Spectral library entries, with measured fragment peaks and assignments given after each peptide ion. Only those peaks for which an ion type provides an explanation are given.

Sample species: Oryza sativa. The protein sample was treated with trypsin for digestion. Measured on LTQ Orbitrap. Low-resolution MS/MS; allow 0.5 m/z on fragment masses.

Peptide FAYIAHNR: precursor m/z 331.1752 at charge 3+
120.1  15% [F immonium]; 191.1  13% [a2]; 219.1  13% [b2]
249.3  5% [y4++]; 305.9  4% [y5++]; 387.4  100% [y6++]
423.0  43% [y7++]; 426.3  2% [y3]; 497.3  11% [y4]
498.3  2% [y4 13C]
Confidence: secure, 99%

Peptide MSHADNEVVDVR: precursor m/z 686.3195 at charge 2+
257.2  13% [y2-NH3]; 274.2  63% [y2]; 338.3  9% [b3-H2O]
356.3  19% [b3]; 427.1  8% [b4]; 488.4  9% [y4]
542.2  9% [b5]; 577.5  100% [y10++]; 620.8  15% [y11++]
830.5  12% [y7]; 884.3  10% [b8]; 945.5  33% [y8]
965.5  16% [b9-H2O]; 983.4  11% [b9]; 1016.5  29% [y9]
1017.6  9% [y9 13C]; 1081.4  8% [b10-NH3]; 1098.4  61% [b10]
1099.4  18% [b10 13C]
Confidence: secure, 99%

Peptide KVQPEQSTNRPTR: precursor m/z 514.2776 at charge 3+
338.3  4% [b3-H2O]; 339.2  4% [b3-NH3]; 373.1  4% [y3]
416.3  2% [y7++]; 432.8  15% [y11-H2O+++]; 480.5  14% [y8++]
545.0  3% [y9++]; 593.6  100% [y10++]; 648.6  15% [y11-H2O++]
657.4  41% [y11++]; 707.1  89% [y12++]
Confidence: secure, 99%